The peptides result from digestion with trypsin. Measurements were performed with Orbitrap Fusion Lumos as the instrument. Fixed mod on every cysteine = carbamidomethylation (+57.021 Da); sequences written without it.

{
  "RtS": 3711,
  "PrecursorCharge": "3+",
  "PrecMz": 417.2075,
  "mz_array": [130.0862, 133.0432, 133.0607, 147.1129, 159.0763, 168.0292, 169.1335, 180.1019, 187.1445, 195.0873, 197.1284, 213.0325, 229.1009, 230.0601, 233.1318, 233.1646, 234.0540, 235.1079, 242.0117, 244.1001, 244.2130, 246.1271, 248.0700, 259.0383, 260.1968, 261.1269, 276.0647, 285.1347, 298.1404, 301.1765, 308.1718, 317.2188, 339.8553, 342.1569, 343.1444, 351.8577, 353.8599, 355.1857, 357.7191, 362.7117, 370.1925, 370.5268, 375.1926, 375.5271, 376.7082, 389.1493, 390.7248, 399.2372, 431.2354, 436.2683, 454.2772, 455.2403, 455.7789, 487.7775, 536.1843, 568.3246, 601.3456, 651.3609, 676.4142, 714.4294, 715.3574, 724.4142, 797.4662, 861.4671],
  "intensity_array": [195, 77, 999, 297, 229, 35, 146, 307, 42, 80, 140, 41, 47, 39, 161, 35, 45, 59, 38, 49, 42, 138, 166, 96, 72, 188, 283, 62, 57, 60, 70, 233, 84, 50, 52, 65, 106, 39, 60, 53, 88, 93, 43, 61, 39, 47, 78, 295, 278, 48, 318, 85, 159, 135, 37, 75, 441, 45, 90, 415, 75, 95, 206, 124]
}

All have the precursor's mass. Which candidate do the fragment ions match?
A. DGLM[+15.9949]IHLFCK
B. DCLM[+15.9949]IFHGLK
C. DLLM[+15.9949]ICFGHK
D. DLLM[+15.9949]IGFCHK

B.

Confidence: near certain
Labelled peaks: y1 +K 147.1129, y2 +L 260.1968, y3 +G 317.2188, y4 +H 454.2772, y5 +F 601.3456, y5²⁺ 301.1765, y6 +I 714.4294, y6²⁺ 357.7191, y7 +M[+15.9949] 861.4671, y7²⁺ 431.2354, y8²⁺ +L 487.7775, b2 +DC 276.0647, b3 +L 389.1493, b4 +M[+15.9949] 536.1843, y1-NH3 130.0862, y4-H2O 436.2683, y7-CH4SO 797.4662, y7-CH4SO²⁺ 399.2372, y8-CH4SO²⁺ 455.7789, a2 248.0700, int. HGL 308.1718, int. FHG 342.1569, int. IFHG 455.2403, C(cam) immonium 133.0432